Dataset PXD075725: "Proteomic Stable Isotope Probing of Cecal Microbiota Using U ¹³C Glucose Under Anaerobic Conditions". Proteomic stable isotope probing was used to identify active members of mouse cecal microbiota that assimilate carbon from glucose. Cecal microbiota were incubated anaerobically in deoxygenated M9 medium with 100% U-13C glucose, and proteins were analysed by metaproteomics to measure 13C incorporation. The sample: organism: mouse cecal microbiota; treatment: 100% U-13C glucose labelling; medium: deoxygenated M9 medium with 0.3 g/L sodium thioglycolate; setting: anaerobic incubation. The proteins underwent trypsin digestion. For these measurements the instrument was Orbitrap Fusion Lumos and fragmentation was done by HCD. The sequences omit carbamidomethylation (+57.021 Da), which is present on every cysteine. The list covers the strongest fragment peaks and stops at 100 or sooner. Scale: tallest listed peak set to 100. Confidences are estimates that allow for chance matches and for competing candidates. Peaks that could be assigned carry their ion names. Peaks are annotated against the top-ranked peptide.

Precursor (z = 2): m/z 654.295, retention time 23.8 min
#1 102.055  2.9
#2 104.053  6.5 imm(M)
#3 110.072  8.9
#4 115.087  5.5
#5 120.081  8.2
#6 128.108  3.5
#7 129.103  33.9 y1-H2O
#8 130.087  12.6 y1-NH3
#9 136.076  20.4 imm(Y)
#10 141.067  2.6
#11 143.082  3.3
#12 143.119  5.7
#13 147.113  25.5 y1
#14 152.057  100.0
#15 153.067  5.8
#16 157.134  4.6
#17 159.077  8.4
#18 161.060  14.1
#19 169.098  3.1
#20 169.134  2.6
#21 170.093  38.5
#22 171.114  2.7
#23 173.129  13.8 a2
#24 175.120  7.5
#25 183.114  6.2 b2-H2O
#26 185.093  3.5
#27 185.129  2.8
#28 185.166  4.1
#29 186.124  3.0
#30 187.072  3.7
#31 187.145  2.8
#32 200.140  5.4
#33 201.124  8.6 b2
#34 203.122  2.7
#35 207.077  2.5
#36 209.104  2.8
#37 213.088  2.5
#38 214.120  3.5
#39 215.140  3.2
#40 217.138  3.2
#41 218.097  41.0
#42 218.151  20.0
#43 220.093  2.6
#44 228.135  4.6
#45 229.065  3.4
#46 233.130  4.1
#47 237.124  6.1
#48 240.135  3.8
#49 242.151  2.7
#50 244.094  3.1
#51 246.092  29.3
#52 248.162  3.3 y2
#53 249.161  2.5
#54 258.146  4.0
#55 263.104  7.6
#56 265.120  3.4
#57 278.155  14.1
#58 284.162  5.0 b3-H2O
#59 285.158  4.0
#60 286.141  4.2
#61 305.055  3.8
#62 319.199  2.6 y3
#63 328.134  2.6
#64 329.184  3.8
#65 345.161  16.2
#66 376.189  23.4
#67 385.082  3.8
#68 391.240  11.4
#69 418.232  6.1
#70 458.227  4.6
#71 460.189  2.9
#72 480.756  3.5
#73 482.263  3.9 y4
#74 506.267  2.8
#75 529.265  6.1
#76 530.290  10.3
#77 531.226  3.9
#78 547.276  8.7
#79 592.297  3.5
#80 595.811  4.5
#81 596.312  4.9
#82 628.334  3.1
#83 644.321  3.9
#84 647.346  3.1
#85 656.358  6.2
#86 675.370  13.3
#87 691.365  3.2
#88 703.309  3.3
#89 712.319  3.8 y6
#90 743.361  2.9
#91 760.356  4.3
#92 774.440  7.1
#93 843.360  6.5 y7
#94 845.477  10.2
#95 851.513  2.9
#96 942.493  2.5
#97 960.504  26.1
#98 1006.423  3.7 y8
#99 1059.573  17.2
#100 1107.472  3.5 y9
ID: VTTYMDDYATK
How sure: 0.98
Molecular formula: C57H86N12O21S; Monoisotopic mass: 1306.5751 Da; Explained intensity: 19%; Backbone bonds with an ion: 8 of 10; Residues the ladder does not order: V1-T2